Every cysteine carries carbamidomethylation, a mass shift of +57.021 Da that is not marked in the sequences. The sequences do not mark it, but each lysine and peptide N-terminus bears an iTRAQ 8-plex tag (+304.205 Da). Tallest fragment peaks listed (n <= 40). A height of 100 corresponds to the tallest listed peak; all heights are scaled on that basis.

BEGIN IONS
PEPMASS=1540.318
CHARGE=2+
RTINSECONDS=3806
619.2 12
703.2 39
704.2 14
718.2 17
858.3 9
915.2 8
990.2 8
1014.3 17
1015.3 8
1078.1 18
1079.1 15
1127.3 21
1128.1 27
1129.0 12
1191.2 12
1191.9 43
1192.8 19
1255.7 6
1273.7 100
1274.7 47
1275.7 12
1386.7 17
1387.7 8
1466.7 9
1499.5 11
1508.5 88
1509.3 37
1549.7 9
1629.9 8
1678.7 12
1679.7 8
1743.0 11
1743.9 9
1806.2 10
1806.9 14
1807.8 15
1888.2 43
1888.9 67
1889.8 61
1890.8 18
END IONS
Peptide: SNLVGM(+15.99)GVIPLEYLPGETADSLGLTGR (0.90)
Mods: oxidation on M6; Formula: C128[13C]7H223N34[15N]O44S; Monoisotopic mass: 3078.6214 Da; Explained intensity: 56%; Backbone bonds with an ion: 9 of 26; Protein match: Cytoplasmic aconitate hydratase (Aco1, Q63270); Precursor neutral mass: 3078.621 Da
Labelled peaks:
ion	m/z
y13	1273.7
y18	1888.9
y18 iso1	1889.8
y13 iso1	1274.7
b9	1191.9
y7	703.2
b9 iso1	1192.8
b4	718.2
y14	1386.7
b14 iso1	1807.8
b14	1806.9
y7 iso1	704.2
b3	619.2
y16	1678.7
y15	1549.7
y14 iso1	1387.7
y10	990.2
y16 iso1	1679.7
y13-18	1255.7

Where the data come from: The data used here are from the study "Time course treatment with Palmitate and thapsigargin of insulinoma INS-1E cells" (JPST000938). In terms of species, the sample is from Rattus rattus. The sample: material: INS-1E insulinoma cells; strain: INS-1E. The enzyme used for digestion was trypsin. Spectra were recorded on LTQ Orbitrap Velos using CID fragmentation. Low-resolution MS/MS; allow 0.5 m/z on fragment masses.